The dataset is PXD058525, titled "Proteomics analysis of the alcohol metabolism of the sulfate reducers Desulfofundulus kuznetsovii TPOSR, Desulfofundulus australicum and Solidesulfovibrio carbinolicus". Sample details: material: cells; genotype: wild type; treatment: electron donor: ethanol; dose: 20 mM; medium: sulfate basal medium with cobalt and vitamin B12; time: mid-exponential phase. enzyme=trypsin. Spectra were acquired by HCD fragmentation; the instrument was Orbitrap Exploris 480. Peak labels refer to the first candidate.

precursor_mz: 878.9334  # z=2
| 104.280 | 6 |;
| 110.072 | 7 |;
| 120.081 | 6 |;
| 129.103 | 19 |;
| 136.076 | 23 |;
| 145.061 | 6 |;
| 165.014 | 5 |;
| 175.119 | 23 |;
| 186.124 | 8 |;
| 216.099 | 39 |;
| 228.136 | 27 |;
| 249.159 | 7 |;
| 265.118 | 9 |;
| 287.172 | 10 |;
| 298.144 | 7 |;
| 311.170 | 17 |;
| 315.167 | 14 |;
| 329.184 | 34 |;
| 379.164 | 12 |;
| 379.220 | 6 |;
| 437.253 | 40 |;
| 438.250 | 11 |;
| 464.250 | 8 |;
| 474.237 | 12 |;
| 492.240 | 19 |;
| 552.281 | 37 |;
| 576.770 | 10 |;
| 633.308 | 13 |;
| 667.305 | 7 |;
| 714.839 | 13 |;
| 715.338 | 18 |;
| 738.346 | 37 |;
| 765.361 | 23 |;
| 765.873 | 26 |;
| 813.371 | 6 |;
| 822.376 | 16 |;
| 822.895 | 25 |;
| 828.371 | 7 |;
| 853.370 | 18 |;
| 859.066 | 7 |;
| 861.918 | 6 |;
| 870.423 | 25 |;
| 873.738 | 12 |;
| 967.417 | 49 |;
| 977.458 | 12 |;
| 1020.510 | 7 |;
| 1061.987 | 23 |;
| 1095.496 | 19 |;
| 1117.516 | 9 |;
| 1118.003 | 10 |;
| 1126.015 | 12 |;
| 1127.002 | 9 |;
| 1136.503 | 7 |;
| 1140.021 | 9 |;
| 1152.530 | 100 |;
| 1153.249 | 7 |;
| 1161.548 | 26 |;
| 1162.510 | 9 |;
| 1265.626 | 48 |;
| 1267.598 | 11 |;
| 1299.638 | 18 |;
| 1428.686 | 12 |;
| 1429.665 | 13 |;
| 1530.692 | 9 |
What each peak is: y1+ +R at 175.119, y3+ +YV at 437.253, y4+ +D at 552.281, y5+ +D at 667.305, y6+ +A at 738.346, y7+ +D at 853.370, y8+ +N at 967.417, y9+ +K at 1095.496, y10+ +G at 1152.530, y10++ at 576.770, y11+ +L at 1265.626, y11++ at 633.308, y12+ +Y at 1428.686, y12++ at 714.839, y13++ +T at 765.361, y14++ +N at 822.376, b2+ +IN at 228.136, b3+ +T at 329.184, b4+ +Y at 492.240, y14-H2O++ at 813.371, b3-H2O+ at 311.170, b4-H2O+ at 474.237, a4+ at 464.250, prec-NH3++ at 870.423, int. GK at 186.124, int. NT at 216.099, int. TY at 265.118, int. NTY at 379.164, imm(Y) at 136.076, y12++ iso1 at 715.338
Sequence: INTYLGKNDADDYVR 99%
Molecular formula: C76H117N21O27 | Mass error: +5.4 ppm | Bond coverage: 13 of 14 | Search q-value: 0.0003 | Protein: Adenylyl-sulfate reductase subunit alpha (aprA, A0A4P6HRV0) | Precursor neutral mass: 1755.852 Da